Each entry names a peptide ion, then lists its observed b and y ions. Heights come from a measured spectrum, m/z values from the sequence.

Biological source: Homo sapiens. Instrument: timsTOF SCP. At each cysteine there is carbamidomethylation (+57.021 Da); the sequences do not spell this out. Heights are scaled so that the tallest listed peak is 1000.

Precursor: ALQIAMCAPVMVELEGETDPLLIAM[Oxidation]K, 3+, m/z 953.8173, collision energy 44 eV
294.148 (I=329) y2
365.185 (I=553) y3
497.308 (I=541) b5
591.353 (I=553) y5
788.379 (I=965) b7
801.490 (I=659) y7
859.416 (I=647) b8
916.517 (I=294) y8
1017.565 (I=482) y9
1186.578 (I=1000) b11

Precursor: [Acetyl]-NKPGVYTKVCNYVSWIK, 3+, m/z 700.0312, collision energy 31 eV
260.197 (I=510) y2
446.276 (I=531) y3
465.756 (I=762) b8(2+)
515.290 (I=449) b9(2+)
533.308 (I=612) y4
535.260 (I=640) y8(2+)
584.795 (I=952) y9(2+)
595.305 (I=524) b10(2+)
632.377 (I=612) y5
652.327 (I=571) b11(2+)
701.362 (I=1000) b6
783.393 (I=762) b13(2+)
795.440 (I=524) y6
802.409 (I=1000) b7
909.483 (I=640) y7
930.504 (I=517) b8
1029.573 (I=272) b9
1069.514 (I=469) y8
1168.582 (I=354) y9

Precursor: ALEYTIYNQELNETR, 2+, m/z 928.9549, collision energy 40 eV
314.171 (I=777) b3
405.209 (I=477) y3
477.234 (I=569) b4
519.252 (I=1000) y4
578.282 (I=792) b5
632.336 (I=69) y5
691.366 (I=738) b6
761.379 (I=385) y6
889.437 (I=285) y7
1003.480 (I=738) y8
1096.531 (I=200) b9
1166.544 (I=169) y9
1279.628 (I=277) y10
1380.675 (I=438) y11

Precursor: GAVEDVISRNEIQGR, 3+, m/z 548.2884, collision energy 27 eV
232.140 (I=84) y2
357.177 (I=88) b4
360.199 (I=11) y3
436.738 (I=163) y7(2+)
472.204 (I=121) b5
473.283 (I=141) y4
480.254 (I=180) y8(2+)
536.797 (I=336) y9(2+)
571.272 (I=146) b6
585.791 (I=111) b11(2+)
586.331 (I=187) y10(2+)
602.326 (I=95) y5
643.844 (I=635) y11(2+)
684.356 (I=71) b7
708.365 (I=1000) y12(2+)
716.369 (I=113) y6
757.900 (I=323) y13(2+)

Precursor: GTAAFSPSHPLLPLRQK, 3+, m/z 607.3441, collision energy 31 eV
551.348 (I=904) y9(2+)
594.864 (I=789) y10(2+)
641.409 (I=416) y5
643.391 (I=518) y11(2+)
686.907 (I=1000) y12(2+)
760.441 (I=650) y13(2+)
795.959 (I=855) y14(2+)
831.478 (I=578) y15(2+)
964.630 (I=446) y8

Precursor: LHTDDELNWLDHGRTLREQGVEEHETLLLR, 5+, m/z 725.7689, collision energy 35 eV
234.116 (I=705) b4(2+)
251.150 (I=795) b2
352.198 (I=1000) b3
467.225 (I=311) b4
505.785 (I=379) y8(2+)
514.371 (I=773) y4
615.419 (I=614) y5
711.294 (I=439) b6
881.520 (I=83) y7

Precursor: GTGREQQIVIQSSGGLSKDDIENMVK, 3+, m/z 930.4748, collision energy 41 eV
435.725 (I=520) b8(2+)
485.259 (I=470) b9(2+)
491.265 (I=485) y4
541.801 (I=599) b10(2+)
546.274 (I=664) y9(2+)
605.831 (I=639) b11(2+)
620.307 (I=366) y5
629.300 (I=450) b6
674.842 (I=168) y12(2+)
703.353 (I=1000) y13(2+)
733.391 (I=238) y6
757.359 (I=346) b7
870.443 (I=153) b8
969.511 (I=599) b9
1082.595 (I=213) b10
1178.572 (I=342) y10
1207.101 (I=530) b23(2+)

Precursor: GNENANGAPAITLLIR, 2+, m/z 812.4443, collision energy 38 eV
415.157 (I=764) b4
486.194 (I=488) b5
600.237 (I=606) b6
615.419 (I=583) y5
728.296 (I=1000) b8
728.503 (I=779) y6
896.386 (I=512) b10
896.593 (I=669) y8
967.630 (I=599) y9
1024.651 (I=346) y10
1138.694 (I=425) y11

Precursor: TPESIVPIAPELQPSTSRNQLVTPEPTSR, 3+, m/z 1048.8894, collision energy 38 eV
460.251 (I=421) y4
528.266 (I=1000) b5
627.335 (I=722) b6
837.472 (I=302) b8
908.509 (I=627) b9
1119.080 (I=540) y20(2+)
1259.667 (I=674) y23(2+)
1309.201 (I=524) y24(2+)

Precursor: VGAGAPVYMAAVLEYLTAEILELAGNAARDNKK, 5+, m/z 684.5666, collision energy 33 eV
356.193 (I=625) b5
453.246 (I=775) b6
522.781 (I=775) y10(2+)
552.314 (I=525) b7
579.323 (I=1000) y11(2+)
715.377 (I=567) b8
731.416 (I=608) y6
856.968 (I=333) y16(2+)
907.492 (I=883) y17(2+)
973.517 (I=625) y9
1200.645 (I=292) b13

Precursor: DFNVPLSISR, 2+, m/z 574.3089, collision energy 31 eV
262.151 (I=188) y2
263.103 (I=125) b2
377.146 (I=561) b3
462.267 (I=142) y4
476.214 (I=292) b4
573.267 (I=79) b5
575.351 (I=166) y5
672.404 (I=1000) y6
771.472 (I=159) y7
885.515 (I=96) y8

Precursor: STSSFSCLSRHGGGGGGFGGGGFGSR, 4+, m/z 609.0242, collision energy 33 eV
319.172 (I=771) y3
466.241 (I=242) y4
523.262 (I=1000) y5
580.284 (I=327) y6
597.251 (I=417) b6
637.305 (I=233) y7
682.804 (I=511) b13(2+)
694.327 (I=381) y8
782.362 (I=668) y18(2+)
796.847 (I=435) b17(2+)
898.892 (I=399) b19(2+)
955.438 (I=265) y11
984.424 (I=583) b22(2+)
1113.499 (I=90) b10
1183.524 (I=166) y15